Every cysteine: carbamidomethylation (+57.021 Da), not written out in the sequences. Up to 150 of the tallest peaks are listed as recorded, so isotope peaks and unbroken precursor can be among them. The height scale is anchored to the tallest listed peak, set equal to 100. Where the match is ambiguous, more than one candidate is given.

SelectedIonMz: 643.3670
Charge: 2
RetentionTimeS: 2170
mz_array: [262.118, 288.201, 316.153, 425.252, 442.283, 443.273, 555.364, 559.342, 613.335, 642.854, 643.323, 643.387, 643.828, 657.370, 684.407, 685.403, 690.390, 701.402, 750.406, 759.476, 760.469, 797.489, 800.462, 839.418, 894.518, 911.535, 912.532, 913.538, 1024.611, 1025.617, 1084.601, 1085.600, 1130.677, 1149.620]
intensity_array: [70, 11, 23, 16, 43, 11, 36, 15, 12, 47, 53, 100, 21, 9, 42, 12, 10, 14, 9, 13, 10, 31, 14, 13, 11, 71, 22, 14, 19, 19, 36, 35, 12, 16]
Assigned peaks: 288.201 y2, 442.283 y4, 555.364 y5, 684.407 y6, 797.489 y7, 911.535 y8, 1024.611 y9, 262.118 b2, 425.252 y4-NH3, 894.518 y8-NH3, 912.532 y8 iso1, 913.538 y8 iso2, 1025.617 y9 iso1
Interpretation: FNLNLELPGLR
Confidence in the match: near certain, 99%
Modified residues: none | Theoretical neutral mass: 1284.7190 Da | Precursor error: +0.3 ppm | Protein: Phenolphthiocerol/phthiocerol polyketide synthase subunit E (MXAN_4001, Q1D592) | Location: 1368-1378 | Order not shown by the fragments: F1-N2, P8-G9, L10-R11

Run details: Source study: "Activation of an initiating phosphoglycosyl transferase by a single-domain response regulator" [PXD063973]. The sample analysed here came from Myxococcus xanthus DK 1622. The sample: strain: DK1622 background; material: cells. Cleaved with trypsin. Run on Orbitrap Exploris 480, fragmented with HCD.